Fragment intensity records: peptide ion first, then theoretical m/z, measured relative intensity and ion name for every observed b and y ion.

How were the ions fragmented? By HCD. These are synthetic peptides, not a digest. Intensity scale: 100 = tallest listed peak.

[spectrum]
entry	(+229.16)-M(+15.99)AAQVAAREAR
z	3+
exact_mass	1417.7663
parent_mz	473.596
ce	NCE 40
175.119 / 55 y1; 246.156 / 100 y2; 266.154 / 2 y4(2+); 301.672 / 4 y5(2+); 337.191 / 5 y6(2+); 375.199 / 15 y3; 377.206 / 8 b1; 386.725 / 5 y7(2+); 448.243 / 16 b2; 450.754 / 7 y8(2+);
486.273 / 22 y9(2+); 519.280 / 13 b3; 521.791 / 68 y10(2+); 522.795 / 15 b8(2+); 531.300 / 1 y4; 587.316 / 4 b9(2+); 602.337 / 5 y5; 647.338 / 9 b4; 673.374 / 8 y6; 746.407 / 2 b5;
772.442 / 5 y7; 900.501 / 2 y8; 971.538 / 2 y9; 1042.575 / 5 y10; 1044.582 / 3 b8

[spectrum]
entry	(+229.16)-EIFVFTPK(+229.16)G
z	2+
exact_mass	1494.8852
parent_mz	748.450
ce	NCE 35
359.213 / 63 b1; 433.297 / 4 y2; 472.297 / 45 b2; 530.350 / 100 y3; 619.365 / 52 b3; 631.398 / 31 y4; 710.934 / 11 b8(2+); 718.434 / 44 b4; 778.466 / 33 y5; 865.502 / 24 b5;
877.534 / 14 y6; 966.550 / 21 b6; 1024.603 / 16 y7; 1137.687 / 8 y8

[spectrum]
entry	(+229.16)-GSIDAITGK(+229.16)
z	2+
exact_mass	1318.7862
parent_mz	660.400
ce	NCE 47
287.192 / 20 b1; 374.224 / 47 b2; 376.276 / 21 y1; 433.297 / 21 y2; 487.308 / 18 b3; 534.345 / 26 y3; 602.335 / 100 b4; 647.429 / 7 y4; 673.372 / 34 b5; 718.466 / 9 y5;
786.456 / 8 b6; 833.493 / 4 y6; 887.504 / 2 b7

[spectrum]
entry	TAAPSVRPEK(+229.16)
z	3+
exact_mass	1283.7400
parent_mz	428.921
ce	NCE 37
173.092 / 74 b2; 244.129 / 7 b3; 301.689 / 3 y3(2+); 376.276 / 14 y1; 379.740 / 4 y4(2+); 429.274 / 12 y5(2+); 472.790 / 71 y6(2+); 521.316 / 100 y7(2+); 556.835 / 51 y8(2+); 592.353 / 17 y9(2+);
602.371 / 39 y3

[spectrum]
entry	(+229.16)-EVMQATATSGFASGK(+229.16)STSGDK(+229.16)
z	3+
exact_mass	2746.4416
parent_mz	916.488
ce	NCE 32
359.213 / 73 b1; 376.276 / 100 y1; 458.281 / 57 b2; 491.303 / 4 y2; 548.324 / 10 y3; 589.322 / 46 b3; 590.851 / 4 y7(2+); 619.361 / 15 y8(2+); 635.356 / 15 y4; 662.877 / 12 y9(2+);
698.396 / 10 y10(2+); 717.380 / 49 b4; 736.404 / 13 y5; 771.930 / 3 y11(2+); 788.417 / 39 b5; 800.441 / 10 y12(2+); 823.436 / 27 y6; 843.957 / 15 y13(2+); 889.465 / 24 b6; 894.481 / 19 y14(2+);
929.999 / 12 y15(2+); 960.502 / 17 b7; 963.014 / 11 b15(2+); 980.523 / 22 y16(2+); 1006.530 / 4 b16(2+); 1016.042 / 19 y17(2+); 1061.550 / 11 b8; 1080.071 / 9 y18(2+); 1100.570 / 3 b18(2+); 1145.591 / 11 y19(2+);
1148.582 / 7 b9; 1180.694 / 4 y7; 1186.594 / 16 b20(2+); 1195.125 / 9 y20(2+); 1205.603 / 6 b10; 1237.715 / 10 y8; 1324.747 / 15 y9; 1352.672 / 6 b11; 1395.784 / 9 y10; 1423.709 / 6 b12;
1542.853 / 4 y11; 1599.874 / 7 y12; 1686.906 / 7 y13

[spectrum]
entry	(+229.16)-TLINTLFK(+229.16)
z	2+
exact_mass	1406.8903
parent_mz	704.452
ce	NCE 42
331.218 / 93 b1; 376.276 / 100 y1; 444.302 / 83 b2; 523.344 / 63 y2; 557.386 / 46 b3; 636.428 / 29 y3; 671.429 / 40 b4; 737.476 / 19 y4; 772.477 / 28 b5; 851.519 / 23 y5;
885.561 / 18 b6; 964.603 / 11 y6

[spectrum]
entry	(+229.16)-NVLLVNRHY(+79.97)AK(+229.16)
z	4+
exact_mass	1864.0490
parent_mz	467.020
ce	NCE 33
344.213 / 34 b1; 366.520 / 2 y6(3+); 376.276 / 9 y1; 392.579 / 2 b8(3+); 399.543 / 10 y7(3+); 414.204 / 5 y4(2+); 437.237 / 9 y8(3+); 443.282 / 100 b2; 447.313 / 9 y2; 473.588 / 3 b9(3+);
474.932 / 2 y9(3+); 492.255 / 6 y5(2+); 497.267 / 1 b10(3+); 519.835 / 5 b7(2+); 549.276 / 37 y6(2+); 556.366 / 37 b3; 588.364 / 6 b8(2+); 598.811 / 55 y7(2+); 655.353 / 46 y8(2+); 669.450 / 10 b4;
690.343 / 4 y3; 711.895 / 3 y9(2+); 827.401 / 2 y4

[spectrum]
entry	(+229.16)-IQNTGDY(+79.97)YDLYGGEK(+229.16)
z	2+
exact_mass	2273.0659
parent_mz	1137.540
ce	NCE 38
343.254 / 73 b1; 376.276 / 100 y1; 471.313 / 51 b2; 505.318 / 15 y2; 562.340 / 30 y3; 585.356 / 34 b3; 619.361 / 76 y4; 686.403 / 23 b4; 743.425 / 11 b5; 782.425 / 42 y5;
858.452 / 57 b6; 895.509 / 62 y6; 1010.536 / 17 y7; 1101.482 / 7 b7; 1173.599 / 10 y8; 1264.545 / 6 b8; 1379.572 / 23 b9; 1416.629 / 7 y9; 1492.656 / 5 b10; 1588.677 / 7 y11;
1655.719 / 3 b11; 1689.725 / 4 y12

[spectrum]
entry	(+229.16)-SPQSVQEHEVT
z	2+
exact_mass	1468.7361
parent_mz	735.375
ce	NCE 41
110.071 / 96 imm. H; 120.066 / 2 y1; 317.202 / 27 b1; 485.235 / 4 y4; 542.314 / 26 b3; 561.791 / 27 b8(2+); 626.312 / 14 b9(2+); 629.346 / 69 b4; 728.414 / 61 b5; 856.473 / 58 b6;
985.515 / 100 b7; 1122.574 / 2 b8

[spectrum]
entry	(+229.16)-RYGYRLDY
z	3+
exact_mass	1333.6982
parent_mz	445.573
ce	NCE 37
182.081 / 35 y1; 193.639 / 20 b1(2+); 297.108 / 8 y2; 303.682 / 9 b3(2+); 385.213 / 100 b4(2+); 386.271 / 8 b1; 463.264 / 7 b5(2+); 519.806 / 8 b6(2+); 566.293 / 19 y4; 729.357 / 9 y5;
769.419 / 24 b4; 786.378 / 34 y6; 949.441 / 18 y7